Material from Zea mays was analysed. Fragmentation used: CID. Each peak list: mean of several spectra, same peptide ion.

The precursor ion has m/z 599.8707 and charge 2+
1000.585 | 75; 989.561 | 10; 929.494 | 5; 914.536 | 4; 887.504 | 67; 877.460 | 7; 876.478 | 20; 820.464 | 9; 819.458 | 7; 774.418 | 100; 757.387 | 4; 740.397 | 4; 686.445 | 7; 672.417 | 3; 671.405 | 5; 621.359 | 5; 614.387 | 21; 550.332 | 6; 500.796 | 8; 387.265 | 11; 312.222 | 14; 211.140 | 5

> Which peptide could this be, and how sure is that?
VVLLC[Carbamidomethyl]NILVR, 99%

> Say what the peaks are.
312.222 [b_3]; 387.265 [y_3]; 500.796 [y_8++]; 550.332 [y_9++]; 614.387 [y_5]; 757.387 [y_6-NH3]; 774.418 [y_6]; 887.504 [y_7]; 1000.585 [y_8]

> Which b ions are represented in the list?
b3.